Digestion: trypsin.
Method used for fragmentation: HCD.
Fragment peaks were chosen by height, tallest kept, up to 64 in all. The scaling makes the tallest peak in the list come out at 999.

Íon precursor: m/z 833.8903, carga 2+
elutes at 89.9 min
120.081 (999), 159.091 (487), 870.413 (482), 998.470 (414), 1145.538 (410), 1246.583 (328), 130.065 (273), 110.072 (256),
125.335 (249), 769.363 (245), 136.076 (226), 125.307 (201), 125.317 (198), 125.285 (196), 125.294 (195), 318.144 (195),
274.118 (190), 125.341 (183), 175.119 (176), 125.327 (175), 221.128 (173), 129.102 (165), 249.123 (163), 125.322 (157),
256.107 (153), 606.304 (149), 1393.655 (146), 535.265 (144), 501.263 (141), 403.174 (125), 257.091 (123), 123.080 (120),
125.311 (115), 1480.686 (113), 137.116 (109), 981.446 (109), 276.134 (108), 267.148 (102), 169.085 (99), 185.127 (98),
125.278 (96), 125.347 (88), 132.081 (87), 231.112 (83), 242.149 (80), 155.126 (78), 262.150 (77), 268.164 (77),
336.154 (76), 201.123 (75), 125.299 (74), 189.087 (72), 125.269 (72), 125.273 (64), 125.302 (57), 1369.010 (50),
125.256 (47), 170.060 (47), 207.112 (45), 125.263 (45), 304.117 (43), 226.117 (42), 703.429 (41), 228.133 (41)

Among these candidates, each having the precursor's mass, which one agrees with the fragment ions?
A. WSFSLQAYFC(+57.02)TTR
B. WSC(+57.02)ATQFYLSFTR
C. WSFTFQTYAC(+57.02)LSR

(C)
Ion types: b and y; matched: 5 for A, 4 for B and 12 for C.

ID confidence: confident
Peak annotations:
F immonium 120.081
Y immonium 136.076
W immonium 159.091
y(1) 175.119
int LS 201.123
int FT-CO 221.128
int FT-H2O 231.112
int FT 249.123
b(2)-H2O 256.107
y(2) 262.150
b(2) 274.118
int FQ 276.134
int SFT-H2O 318.144
int SFT 336.154
b(3)-H2O 403.174
y(4) 535.265
y(5) 606.304
y(6) 769.363
y(7) 870.413
y(8)-NH3 981.446
y(8) 998.470
y(9) 1145.538
y(10) 1246.583
y(11) 1393.655
y(12) 1480.686